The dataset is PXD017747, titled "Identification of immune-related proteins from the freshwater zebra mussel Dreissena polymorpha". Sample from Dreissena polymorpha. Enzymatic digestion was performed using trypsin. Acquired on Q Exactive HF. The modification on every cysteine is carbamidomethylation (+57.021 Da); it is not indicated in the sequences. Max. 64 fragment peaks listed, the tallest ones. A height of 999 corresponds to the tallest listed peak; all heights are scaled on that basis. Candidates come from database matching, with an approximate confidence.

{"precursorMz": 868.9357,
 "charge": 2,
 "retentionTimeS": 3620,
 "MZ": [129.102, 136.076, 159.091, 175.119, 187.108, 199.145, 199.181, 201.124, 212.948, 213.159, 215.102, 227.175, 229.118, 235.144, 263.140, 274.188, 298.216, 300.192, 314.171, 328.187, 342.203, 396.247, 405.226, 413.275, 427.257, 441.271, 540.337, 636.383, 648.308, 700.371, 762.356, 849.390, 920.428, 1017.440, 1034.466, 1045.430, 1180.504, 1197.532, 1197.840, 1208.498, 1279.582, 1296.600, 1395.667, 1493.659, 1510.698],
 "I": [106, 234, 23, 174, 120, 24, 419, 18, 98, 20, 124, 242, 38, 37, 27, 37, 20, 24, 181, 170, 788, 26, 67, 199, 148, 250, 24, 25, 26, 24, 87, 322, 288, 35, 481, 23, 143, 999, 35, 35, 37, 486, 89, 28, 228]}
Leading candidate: IIDVVYNASNNEMVR (prob. 99%)
PTMs: none; Calculated monoisotopic mass: 1735.8563 Da; Mass error: +0.3 ppm; Matched intensity: 93%; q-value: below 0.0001
Annotation: 1197.532 (y10), 342.203 (b3), 1296.600 (y11), 1034.466 (y9), 199.181 (a2), 849.390 (y7), 920.428 (y8), 441.271 (b4), 227.175 (b2), 136.076 (imm Y), 1510.698 (y13), 413.275 (a4), 314.171 (int(DVV)), 175.119 (y1), 328.187 (int(IDV)), 427.257 (int(IDVV)), 1180.504 (y10-17), 215.102 (int(DV)), 187.108 (int(DV-28)), 1395.667 (y12), 762.356 (y6), 405.226 (y3), 229.118 (int(ID)), 235.144 (int(VY-28)), 1279.582 (y11-17), 274.188 (y2), 1017.440 (y9-17), 1493.659 (y13-17), 263.140 (int(VY)), 648.308 (y5), 199.145 (int(VV)), 540.337 (b5), 201.124 (int(ID-28))